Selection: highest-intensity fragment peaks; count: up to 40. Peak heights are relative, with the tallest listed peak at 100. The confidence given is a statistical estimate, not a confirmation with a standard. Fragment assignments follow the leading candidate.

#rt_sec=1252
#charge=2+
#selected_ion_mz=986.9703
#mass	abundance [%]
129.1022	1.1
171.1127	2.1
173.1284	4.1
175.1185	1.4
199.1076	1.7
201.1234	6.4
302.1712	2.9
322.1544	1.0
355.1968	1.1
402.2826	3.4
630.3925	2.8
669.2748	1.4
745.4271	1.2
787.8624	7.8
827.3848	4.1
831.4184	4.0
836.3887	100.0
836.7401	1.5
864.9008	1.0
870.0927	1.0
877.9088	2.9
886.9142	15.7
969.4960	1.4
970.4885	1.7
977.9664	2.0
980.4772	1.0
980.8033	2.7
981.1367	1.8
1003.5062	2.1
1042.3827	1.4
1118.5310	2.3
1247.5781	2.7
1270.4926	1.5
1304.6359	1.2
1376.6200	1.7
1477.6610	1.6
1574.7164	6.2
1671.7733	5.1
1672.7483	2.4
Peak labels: 175.1185: y1 | 402.2826: y3 | 630.3925: y5 | 745.4271: y6 | 1003.5062: y8 | 1118.5310: y9 | 1247.5781: y10 | 1376.6200: y11 | 1477.6610: y12 | 1574.7164: y13 | 787.8624: y13++ | 1671.7733: y14 | 836.3887: y14++ | 886.9142: y15++ | 201.1234: b2 | 302.1712: b3 | 827.3848: y14-H2O++ | 877.9088: y15-H2O++ | 173.1284: a2 | 977.9664: precursor-H2O++ | 171.1127: internal-TP-CO | 199.1076: internal-TP | 669.2748: internal-PPTEED
Best match: TVTPPTEEDEEDLDKVR
Posterior probability: 99%
Could also be: none close
Mods: none; Molecular formula: C82H133N21O35; Monoisotopic mass: 1971.9273 Da; Cleavages seen: 12 of 16; Protein match: Aminoglycoside phosphotransferase (Amuc_0729, B2UQ31); Position in protein: 271-287; Taxon: Akkermansia muciniphila; Observed mass: 1971.926 Da; Stretches of unproven order: T1-V2, L13-D14, K15-V16

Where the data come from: The biological material was derived from Akkermansia muciniphila ATCC BAA-835. The sample: strain: MucT (ATCC BAA-835); material: cells; medium: basal medium; treatment: vehicle control; time: 21 h. Digestion enzyme: trypsin. The measurements used Orbitrap Exploris 480 as the mass spectrometer and HCD for fragmentation.